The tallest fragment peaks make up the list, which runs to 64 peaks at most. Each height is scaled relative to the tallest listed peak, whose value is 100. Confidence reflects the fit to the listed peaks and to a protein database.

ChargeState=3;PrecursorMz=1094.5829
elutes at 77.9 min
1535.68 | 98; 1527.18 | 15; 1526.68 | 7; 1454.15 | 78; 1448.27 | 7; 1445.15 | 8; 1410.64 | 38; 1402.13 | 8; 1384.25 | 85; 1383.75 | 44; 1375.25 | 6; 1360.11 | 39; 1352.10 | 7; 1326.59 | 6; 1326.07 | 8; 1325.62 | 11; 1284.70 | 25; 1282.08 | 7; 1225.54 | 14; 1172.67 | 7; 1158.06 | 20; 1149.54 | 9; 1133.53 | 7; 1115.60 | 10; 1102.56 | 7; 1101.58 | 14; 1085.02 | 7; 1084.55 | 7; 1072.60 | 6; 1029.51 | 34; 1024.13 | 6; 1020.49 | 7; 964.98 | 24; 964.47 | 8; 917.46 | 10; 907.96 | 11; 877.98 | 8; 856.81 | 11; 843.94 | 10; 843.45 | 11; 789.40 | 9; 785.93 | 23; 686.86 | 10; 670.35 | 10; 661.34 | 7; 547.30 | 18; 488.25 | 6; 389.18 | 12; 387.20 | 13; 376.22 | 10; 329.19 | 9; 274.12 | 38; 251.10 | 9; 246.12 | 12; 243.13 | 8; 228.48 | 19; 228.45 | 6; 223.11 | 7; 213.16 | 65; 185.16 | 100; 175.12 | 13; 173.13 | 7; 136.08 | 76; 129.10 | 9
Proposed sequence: SWLEPTPGALSFAGLPSSRPYGIKPEPLSAR - very likely, 90%
Mods: none
Calculated mass: 3280.7244 Da
Error: +0.7 ppm
Matched intensity: 27%
Backbone bonds with an ion: 7 of 30
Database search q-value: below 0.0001
Organism: Homo sapiens
Measured neutral mass: 3280.727 Da
Fragment matches:
y27(2+) isotope 1384.25
imm Y 136.08
y27(2+) 1383.75
b2 274.12
y25(2+) 1284.70
y1 175.12
b3 387.20
a2 246.12
y21(2+) 1115.60
y16(2+) 877.98
y28(2+) 1448.27
y27-NH3(2+) 1375.25

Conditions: Sample from Homo sapiens. Conditions of this sample: strain: HEK-293T; material: nuclear extract; extract: mNeonGreen-Trap immunoprecipitation. The enzyme used for digestion was trypsin. Fragmentation: HCD; instrument: Orbitrap Exploris 480.